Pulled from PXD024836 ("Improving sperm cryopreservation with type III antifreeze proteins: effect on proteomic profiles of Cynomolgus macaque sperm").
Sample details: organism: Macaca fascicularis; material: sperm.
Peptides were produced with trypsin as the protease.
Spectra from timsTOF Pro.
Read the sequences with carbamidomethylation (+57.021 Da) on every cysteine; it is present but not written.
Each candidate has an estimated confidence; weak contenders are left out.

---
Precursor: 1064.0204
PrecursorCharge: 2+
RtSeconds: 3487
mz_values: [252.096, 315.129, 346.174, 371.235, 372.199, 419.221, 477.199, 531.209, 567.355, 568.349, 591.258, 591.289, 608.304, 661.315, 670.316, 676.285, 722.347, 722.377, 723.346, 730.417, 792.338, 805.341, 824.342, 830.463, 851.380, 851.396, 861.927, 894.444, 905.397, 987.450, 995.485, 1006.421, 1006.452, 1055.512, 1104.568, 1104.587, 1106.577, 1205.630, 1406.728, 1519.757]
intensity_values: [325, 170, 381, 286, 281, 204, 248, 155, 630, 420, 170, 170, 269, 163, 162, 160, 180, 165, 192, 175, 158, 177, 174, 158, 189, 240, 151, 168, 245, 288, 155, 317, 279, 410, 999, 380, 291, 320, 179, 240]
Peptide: YSIMINEATPYNYPVPVR
Est. probability: 90%
Elemental formula: C98H147N23O28S | Share of listed intensity explained: 40% | Bonds covered: 8 of 17 | Residues the ladder does not order: Y1-I5, P10-N12, P14-V15, P16-R18
Assignments: y5 (567.355); prec-NH3++ (1055.512); b3-H2O (346.174); y9 (1104.587); y10 (1205.630); y3 (371.235); b9-NH3 (1006.452); b5 (608.304); b8-NH3 (905.397); b7 (851.396); y13 (1519.757); b6 (722.347); y6 (730.417); int NEA (315.129)